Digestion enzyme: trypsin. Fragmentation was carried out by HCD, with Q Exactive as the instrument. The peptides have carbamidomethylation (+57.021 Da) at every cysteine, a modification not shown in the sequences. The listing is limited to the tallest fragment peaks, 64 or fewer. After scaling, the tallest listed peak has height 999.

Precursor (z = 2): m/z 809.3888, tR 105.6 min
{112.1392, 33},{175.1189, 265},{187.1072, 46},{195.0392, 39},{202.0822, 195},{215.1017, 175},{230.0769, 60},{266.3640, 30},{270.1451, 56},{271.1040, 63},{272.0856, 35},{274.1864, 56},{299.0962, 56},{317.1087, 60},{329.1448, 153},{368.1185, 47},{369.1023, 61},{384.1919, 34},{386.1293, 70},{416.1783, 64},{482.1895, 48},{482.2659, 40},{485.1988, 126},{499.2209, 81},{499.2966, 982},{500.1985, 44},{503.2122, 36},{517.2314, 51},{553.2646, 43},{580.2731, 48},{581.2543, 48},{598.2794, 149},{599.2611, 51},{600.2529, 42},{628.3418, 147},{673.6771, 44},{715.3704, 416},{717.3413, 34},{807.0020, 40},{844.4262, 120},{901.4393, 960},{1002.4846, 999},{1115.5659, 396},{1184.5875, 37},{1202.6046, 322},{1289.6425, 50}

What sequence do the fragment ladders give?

Since the precursor at m/z 809.3888 has charge 2+, its neutral mass is 1616.763 Da.

y ladder, starting at 19.018 for water plus a proton, read from the C-terminus:
y1 175.1189: +156.1011 = R
y2 274.1864: +99.0675 = V
y4 499.2966: +225.1102 = perhaps P + Q (order unknown)
y5 628.3418: +129.0452 = E
y6 715.3704: +87.0286 = S
y7 844.4262: +129.0558 = E
y8 901.4393: +57.0131 = G
y9 1002.4846: +101.0453 = T
y10 1115.5659: +113.0813 = L/I
y11 1202.6046: +87.0387 = S
y12 1289.6425: +87.0379 = S
From the last y ion to the whole peptide (MH+): 328.13 = a gap (residues unknown)

We read the b series from the N-terminus, starting from a proton (1.007):
b2 215.1017: +214.0944 = perhaps D + V (order unknown)
b3 329.1448: +114.0431 = N
b4 416.1783: +87.0335 = S
b5 503.2122: +87.0339 = S
b7 717.3413: +214.1291 = perhaps L/I + T (order unknown)

The steps fix [214.0944]NSSLTGESE[225.1102]VR, where a mass stands for residues that they leave open. L = Leu or Ile.

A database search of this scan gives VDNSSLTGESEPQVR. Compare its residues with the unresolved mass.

214.0944 = VD (calculated 214.095)
225.1102 = PQ (calculated 225.111)
Whole peptide: calculated 1616.764 Da, measured 1616.763.

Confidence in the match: confident, 99%
Explained peaks: 175.1189 (y1), 274.1864 (y2), 499.2966 (y4), 628.3418 (y5), 715.3704 (y6), 844.4262 (y7), 901.4393 (y8), 1002.4846 (y9), 1115.5659 (y10), 1202.6046 (y11), 1289.6425 (y12), 215.1017 (b2), 329.1448 (b3), 416.1783 (b4), 503.2122 (b5), 717.3413 (b7), 482.2659 (y4-NH3), 1184.5875 (y11-H2O), 485.1988 (b5-H2O), 598.2794 (b6-H2O), 599.2611 (b6-NH3), 187.1072 (a2), 202.0822 (internal-NS), 230.0769 (internal-DN), 299.0962 (internal-DNS-H2O), 317.1087 (internal-DNS)